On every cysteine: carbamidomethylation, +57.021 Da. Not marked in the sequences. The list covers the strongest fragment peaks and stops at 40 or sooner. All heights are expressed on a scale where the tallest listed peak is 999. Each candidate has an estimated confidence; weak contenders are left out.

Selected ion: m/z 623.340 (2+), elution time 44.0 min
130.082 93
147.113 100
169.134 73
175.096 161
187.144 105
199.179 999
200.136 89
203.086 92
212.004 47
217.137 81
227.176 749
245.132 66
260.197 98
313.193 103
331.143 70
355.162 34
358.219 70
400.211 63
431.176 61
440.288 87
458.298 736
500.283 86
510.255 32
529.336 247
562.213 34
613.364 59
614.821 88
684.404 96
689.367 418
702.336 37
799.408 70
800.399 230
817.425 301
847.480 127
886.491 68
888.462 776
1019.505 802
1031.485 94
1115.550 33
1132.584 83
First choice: LLMAQCAPTIK
Probability correct: 99%
PTMs: only the fixed ones | Molecular formula: C54H96N14O15S2 | Monoisotopic mass: 1244.6621 Da | Explained intensity: 82% | Cleavages seen: 9 of 10 | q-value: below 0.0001 | Organism: Brucella abortus | Order taken from the database: P8-T9
Assigned peaks:
130.082 93 ?
147.113 100 y1
169.134 73 ?
175.096 161 ?
187.144 105 ?
199.179 999 a2
200.136 89 ?
203.086 92 internal-MA
212.004 47 ?
217.137 81 internal-LM-CO
227.176 749 b2
245.132 66 internal-LM
260.197 98 y2
313.193 103 ?
331.143 70 internal-MAQ
355.162 34 ?
358.219 70 b3
400.211 63 y7-H2O++
431.176 61 ?
440.288 87 y4-H2O
458.298 736 y4
500.283 86 ?
510.255 32 y9++
529.336 247 y5
562.213 34 ?
613.364 59 ?
614.821 88 parent-NH3++
684.404 96 ?
689.367 418 y6
702.336 37 ?
799.408 70 y7-H2O
800.399 230 y7-NH3
817.425 301 y7
847.480 127 ?
886.491 68 ?
888.462 776 y8
1019.505 802 y9
1031.485 94 ?
1115.550 33 ?
1132.584 83 y10

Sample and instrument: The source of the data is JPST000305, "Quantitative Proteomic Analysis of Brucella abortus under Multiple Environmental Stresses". The material is from Brucella abortus. Sample details: strain: 104-M; material: cells. The proteins underwent trypsin digestion. Analysis was carried out on Q Exactive.